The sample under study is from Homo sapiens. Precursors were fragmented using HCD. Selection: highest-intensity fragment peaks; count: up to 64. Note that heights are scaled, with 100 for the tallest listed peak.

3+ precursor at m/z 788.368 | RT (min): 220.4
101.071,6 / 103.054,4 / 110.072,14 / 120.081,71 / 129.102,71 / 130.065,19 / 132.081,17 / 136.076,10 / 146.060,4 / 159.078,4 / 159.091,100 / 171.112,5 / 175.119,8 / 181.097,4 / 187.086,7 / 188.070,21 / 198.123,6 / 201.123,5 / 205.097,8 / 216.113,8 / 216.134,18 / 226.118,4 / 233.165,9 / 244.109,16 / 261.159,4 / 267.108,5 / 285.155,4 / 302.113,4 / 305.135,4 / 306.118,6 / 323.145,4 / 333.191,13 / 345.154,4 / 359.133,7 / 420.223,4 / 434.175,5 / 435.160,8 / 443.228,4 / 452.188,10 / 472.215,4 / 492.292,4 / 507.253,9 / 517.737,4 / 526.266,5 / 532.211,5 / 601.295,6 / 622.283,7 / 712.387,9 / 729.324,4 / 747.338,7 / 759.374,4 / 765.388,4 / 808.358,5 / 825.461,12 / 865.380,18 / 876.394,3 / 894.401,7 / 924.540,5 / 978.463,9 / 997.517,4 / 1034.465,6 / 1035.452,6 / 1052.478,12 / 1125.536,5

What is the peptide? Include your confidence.
QGHEPPTFTGWFLGWDSSKW
Confidence: secure, 99%

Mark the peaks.
101.071 → a1
110.072 → H immonium
120.081 → F immonium
159.091 → W immonium
171.112 → int LG
187.086 → y1-H2O
198.123 → int SK-H2O
205.097 → y1
216.113 → int GW-CO
216.134 → int SK
233.165 → int FL-CO
244.109 → int GW
261.159 → int FL
267.108 → int HE
302.113 → int WD
305.135 → b3-H2O
306.118 → b3-NH3
323.145 → b3
333.191 → y2
345.154 → int TGW
359.133 → int GWD
420.223 → y3
434.175 → b4-H2O
435.160 → b4-NH3
443.228 → int PPTF
452.188 → b4
472.215 → int LGWD
507.253 → y4
517.737 → b10-H2O^2
532.211 → b5-NH3
601.295 → int PPTFTG
622.283 → y5
729.324 → b7-H2O
747.338 → b7
808.358 → y6
865.380 → y7
876.394 → b8-H2O
894.401 → b8
978.463 → y8
1034.465 → b10-H2O
1035.452 → b10-NH3
1052.478 → b10
1125.536 → y9

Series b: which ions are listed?
b3, b4, b7, b8 and b10.

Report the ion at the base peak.
m/z 159.091 is identified as W immonium, representing the immonium ion of tryptophan.

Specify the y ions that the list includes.
y1, y2, y3, y4, y5, y6, y7, y8 and y9.